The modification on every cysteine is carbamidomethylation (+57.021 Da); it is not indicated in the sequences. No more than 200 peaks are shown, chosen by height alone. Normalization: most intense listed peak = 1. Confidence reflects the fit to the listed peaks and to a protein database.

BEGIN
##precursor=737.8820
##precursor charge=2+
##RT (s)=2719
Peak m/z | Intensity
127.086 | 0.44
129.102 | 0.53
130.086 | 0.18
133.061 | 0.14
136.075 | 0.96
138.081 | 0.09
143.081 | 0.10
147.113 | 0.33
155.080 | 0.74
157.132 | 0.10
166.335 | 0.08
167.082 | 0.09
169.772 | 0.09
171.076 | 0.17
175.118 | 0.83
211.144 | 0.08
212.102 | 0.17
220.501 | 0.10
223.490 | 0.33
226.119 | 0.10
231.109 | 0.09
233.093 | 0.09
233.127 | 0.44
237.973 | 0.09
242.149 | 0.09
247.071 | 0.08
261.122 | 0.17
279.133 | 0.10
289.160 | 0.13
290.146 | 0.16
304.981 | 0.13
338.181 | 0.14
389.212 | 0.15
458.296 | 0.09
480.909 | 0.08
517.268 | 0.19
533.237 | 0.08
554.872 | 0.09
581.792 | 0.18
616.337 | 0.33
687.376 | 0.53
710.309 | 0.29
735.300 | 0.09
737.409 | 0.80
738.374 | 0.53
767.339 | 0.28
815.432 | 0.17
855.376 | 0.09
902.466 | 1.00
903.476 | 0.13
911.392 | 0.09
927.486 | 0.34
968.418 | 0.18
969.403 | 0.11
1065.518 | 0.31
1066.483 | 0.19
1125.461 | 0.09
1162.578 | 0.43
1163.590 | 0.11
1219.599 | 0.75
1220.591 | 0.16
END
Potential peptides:
1. AAIGPYSQAVQVDR (prob. 0.99)
Precursor mass error: -5.5 ppm
Explained intensity: 54%
Bonds covered: 12 of 13
From protein: 2-iminobutanoate/2-iminopropanoate deaminase (Rida, P52760)
Measured neutral mass: 1473.749 Da
Peptide ends: one end was not made by the enzyme
Peaks accounted for: y1 (175.118) | y2 (290.146) | y3 (389.212) | y4 (517.268) | y5 (616.337) | y6 (687.376) | y7 (815.432) | y8 (902.466) | y9 (1065.518) | y10 (1162.578) | y10^2+ (581.792) | y11 (1219.599) | b2 (143.081) | internal GP-28 (127.086) | internal GP (155.080) | internal PY-28 (233.127) | internal AIG (242.149) | internal PY (261.122) | imm(Y) (136.075) | y8 iso1 (903.476) | y10 iso1 (1163.590)

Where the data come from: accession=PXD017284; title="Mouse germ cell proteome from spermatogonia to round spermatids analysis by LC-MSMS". Source organism: Mus musculus. Sample conditions: material: male germ cells; fraction: fraction 2. The protease used was trypsin. Setup: Q Exactive HF, HCD.